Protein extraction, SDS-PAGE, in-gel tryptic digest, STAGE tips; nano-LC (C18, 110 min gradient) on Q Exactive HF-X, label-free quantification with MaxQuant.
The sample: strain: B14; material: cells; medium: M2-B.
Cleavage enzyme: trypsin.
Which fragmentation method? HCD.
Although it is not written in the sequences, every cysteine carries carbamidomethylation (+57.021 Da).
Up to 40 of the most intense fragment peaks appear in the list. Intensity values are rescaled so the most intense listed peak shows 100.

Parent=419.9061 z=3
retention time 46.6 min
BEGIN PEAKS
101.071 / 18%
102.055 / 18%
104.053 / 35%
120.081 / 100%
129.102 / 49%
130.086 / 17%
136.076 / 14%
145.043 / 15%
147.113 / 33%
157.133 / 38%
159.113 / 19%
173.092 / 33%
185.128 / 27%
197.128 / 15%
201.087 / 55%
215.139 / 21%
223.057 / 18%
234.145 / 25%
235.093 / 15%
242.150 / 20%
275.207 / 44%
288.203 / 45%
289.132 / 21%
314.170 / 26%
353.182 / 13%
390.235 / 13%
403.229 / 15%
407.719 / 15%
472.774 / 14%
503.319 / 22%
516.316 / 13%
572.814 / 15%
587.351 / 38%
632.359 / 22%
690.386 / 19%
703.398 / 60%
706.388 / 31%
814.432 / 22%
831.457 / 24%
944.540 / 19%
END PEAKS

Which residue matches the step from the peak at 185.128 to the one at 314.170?
The two peaks differ by 129.042; this matches glutamate (E), residue mass 129.043.

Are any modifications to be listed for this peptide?
No.

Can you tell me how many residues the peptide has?
A total of 11 residues.

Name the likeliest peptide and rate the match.
IAELQAELDKK (99%)

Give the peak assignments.
Q immonium	101.07
E immonium	102.06
y1-H2O	129.10
y1-NH3	130.09
y1	147.11
a2	157.13
b2	185.13
y2	275.21
b3	314.17
y3	390.24
y7-NH3++	407.72
y8++	472.77
y4	503.32
y10++	572.81
y5	632.36
y6	703.40
y7-NH3	814.43
y7	831.46
y8	944.54

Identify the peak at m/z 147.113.
That peak, m/z 147.113, is y1: the last residue (K), charge 1+.